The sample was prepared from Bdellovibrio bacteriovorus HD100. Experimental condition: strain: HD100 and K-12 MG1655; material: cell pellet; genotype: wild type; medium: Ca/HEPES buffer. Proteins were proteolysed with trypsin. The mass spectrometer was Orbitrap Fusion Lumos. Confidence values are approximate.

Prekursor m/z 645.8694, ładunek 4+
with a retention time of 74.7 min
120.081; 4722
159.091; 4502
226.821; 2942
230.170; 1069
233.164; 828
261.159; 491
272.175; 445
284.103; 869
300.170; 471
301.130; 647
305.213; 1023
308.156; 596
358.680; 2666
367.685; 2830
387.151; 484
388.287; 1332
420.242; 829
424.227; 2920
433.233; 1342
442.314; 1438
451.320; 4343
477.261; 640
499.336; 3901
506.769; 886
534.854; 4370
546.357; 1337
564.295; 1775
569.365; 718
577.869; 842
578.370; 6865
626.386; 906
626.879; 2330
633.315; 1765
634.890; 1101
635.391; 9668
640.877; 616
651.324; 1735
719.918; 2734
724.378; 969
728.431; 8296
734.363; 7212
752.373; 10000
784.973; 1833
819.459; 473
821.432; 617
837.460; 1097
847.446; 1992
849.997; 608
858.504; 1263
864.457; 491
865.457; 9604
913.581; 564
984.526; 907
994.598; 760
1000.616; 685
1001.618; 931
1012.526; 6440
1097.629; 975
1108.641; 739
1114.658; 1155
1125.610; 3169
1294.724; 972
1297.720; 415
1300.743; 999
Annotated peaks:
m/z 451.320: y1 +K[TMTpro]
m/z 442.314: y2 2+ +K[TMTpro]
m/z 499.336: y3 2+ +N
m/z 534.854: y4 2+ +A
m/z 578.370: y5 2+ +S
m/z 635.391: y6 2+ +N
m/z 728.431: y7 2+ +W
m/z 784.973: y8 2+ +L
m/z 858.504: y9 2+ +F
m/z 420.242: b1 +[TMTpro]-D
m/z 477.261: b2 +G
m/z 564.295: b3 +S
m/z 651.324: b4 +S
m/z 752.373: b5 +T
m/z 865.457: b6 +I
m/z 1012.526: b7 +F
m/z 1125.610: b8 +L
m/z 569.365: y5-H2O 2+
m/z 626.386: y6-H2O 2+
m/z 626.879: y6-NH3 2+
m/z 719.918: y7-NH3 2+
m/z 849.997: y9-NH3 2+
m/z 633.315: b4-H2O
m/z 734.363: b5-H2O
m/z 847.446: b6-H2O
m/z 724.378: a5
m/z 837.460: a6
m/z 984.526: a7
m/z 233.164: IF-CO internal
m/z 261.159: IF internal
m/z 272.175: LW-CO internal
m/z 300.170: LW internal
m/z 301.130: WN internal
m/z 120.081: imm. F
m/z 159.091: imm. W
m/z 305.213: cleaved tag
Leading candidate: [TMTpro]-DGSSTIFLWNSANK[TMTpro]K[TMTpro] (prob. 99%)
Molecular formula: C98[13C]21H189N23[15N]6O33
Theoretical neutral mass: 2579.4529 Da
Matched intensity: 78%
Cleavages seen: 14 of 14
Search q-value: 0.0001
Source protein: Dipeptidyl anminopeptidase (Bd2519, Q6MK90)
Observed mass: 2579.448 Da